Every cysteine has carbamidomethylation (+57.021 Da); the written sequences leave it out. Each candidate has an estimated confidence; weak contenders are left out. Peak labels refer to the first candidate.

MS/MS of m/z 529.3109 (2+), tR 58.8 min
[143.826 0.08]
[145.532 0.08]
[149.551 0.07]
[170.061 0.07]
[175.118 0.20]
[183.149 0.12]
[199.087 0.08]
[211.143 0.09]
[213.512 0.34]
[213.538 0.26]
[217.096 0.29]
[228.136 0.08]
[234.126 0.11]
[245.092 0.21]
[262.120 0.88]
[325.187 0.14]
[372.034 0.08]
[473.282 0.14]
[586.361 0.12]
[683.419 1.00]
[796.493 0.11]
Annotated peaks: 175.118 y1 +R, 473.282 y4 +NIA, 586.361 y5 +I, 683.419 y6 +P, 796.493 y7 +I, 262.120 b2 +FN, 245.092 b2-17, 234.126 a2, 183.149 int. IP-28, 211.143 int. IP, 325.187 int. NIP
Ranked matches:
- FNIPINIAR	99%
Modified residues: none
Theoretical neutral mass: 1056.6080 Da
Error: -0.7 ppm
Protein match: UPF0336 protein Rv0504c (Rv0504c, P9WFK3)
Organism: Mycobacterium tuberculosis
Precursor neutral mass: 1056.607 Da

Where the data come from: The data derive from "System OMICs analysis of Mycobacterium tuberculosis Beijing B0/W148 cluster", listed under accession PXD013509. Sampled organism(s): Mycobacterium tuberculosis. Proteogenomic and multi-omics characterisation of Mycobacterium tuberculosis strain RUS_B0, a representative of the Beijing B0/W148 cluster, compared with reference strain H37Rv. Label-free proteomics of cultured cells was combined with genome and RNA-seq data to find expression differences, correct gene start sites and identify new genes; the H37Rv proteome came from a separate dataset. Conditions of this sample: material: cells; medium: Middlebrook 7H9 with OADC; extract: whole-cell lysate, in-gel trypsin digest. Peptides were produced with trypsin as the protease. The peptides were measured on Q Exactive.